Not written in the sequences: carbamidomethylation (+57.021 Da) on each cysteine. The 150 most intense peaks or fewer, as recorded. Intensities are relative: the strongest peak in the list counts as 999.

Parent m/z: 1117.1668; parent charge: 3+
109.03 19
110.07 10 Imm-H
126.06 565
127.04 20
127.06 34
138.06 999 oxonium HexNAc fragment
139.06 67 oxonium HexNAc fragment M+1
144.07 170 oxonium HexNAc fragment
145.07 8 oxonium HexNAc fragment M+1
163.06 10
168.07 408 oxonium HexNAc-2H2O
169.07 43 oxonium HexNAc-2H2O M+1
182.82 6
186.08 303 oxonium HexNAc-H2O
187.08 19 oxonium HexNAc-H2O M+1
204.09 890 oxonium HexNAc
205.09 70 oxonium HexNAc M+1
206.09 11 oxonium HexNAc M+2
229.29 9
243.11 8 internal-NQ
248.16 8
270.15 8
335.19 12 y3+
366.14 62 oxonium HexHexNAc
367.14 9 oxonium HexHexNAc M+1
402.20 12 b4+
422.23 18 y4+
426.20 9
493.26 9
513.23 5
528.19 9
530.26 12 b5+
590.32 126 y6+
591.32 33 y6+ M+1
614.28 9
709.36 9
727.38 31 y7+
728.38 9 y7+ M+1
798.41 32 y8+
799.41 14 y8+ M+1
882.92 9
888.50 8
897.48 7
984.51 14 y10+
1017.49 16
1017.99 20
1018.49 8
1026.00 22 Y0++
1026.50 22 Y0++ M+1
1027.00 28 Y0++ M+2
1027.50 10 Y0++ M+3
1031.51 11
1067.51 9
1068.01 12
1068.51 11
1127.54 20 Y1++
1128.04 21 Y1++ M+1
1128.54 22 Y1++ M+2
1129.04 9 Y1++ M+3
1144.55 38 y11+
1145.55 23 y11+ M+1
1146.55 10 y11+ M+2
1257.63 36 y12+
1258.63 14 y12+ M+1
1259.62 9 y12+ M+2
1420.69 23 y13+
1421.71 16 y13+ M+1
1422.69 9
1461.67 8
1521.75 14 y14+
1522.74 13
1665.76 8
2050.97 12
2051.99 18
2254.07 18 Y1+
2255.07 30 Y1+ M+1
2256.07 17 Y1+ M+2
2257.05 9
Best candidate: SSLNQTYICSVAHPASSTK, glycosylated (about 1298 Da of glycan, composition uncertain) (prob. 90%)

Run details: Species of origin: Equus caballus. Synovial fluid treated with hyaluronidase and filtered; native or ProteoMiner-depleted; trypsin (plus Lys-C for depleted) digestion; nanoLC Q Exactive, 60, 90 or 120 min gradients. Sample conditions: material: synovial fluid; extract: native (no depletion). Peptides were produced with trypsin as the protease. The measurements were made on Q Exactive.